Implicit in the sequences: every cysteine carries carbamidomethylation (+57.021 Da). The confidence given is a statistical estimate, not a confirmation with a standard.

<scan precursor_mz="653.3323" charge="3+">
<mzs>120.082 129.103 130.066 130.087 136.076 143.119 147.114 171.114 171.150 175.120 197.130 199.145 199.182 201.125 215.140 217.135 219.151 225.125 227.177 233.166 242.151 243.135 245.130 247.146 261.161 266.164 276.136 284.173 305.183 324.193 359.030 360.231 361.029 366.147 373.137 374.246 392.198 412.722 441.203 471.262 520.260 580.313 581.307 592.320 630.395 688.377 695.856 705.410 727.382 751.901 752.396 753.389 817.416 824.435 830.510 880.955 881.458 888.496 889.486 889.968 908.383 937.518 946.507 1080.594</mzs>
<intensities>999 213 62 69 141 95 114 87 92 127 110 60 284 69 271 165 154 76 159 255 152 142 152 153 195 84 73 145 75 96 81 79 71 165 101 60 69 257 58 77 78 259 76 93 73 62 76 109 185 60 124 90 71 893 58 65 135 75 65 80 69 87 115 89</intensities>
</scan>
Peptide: GIFW[+31.9898]QEDIIPFFQSAK
Est. probability: 0.80
Ions assigned: 120.082 -> imm. F; 129.103 -> y1-H2O+; 130.087 -> y1-NH3+; 143.119 -> a2+; 147.114 -> y1+; 171.114 -> b2+; 201.125 -> y2-NH3+; 305.183 -> y3+; 373.137 -> internal-QED; 392.198 -> internal-PFF; 412.722 -> y7++; 520.260 -> internal-PFFQ; 580.313 -> y5+; 727.382 -> y6+; 824.435 -> y7+; 908.383 -> b7+; 937.518 -> y8+

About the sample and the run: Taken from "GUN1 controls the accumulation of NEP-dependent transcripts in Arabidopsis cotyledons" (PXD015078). The sample derives from Arabidopsis thaliana. Protein cleavage by trypsin. Note that the instrument was Q Exactive.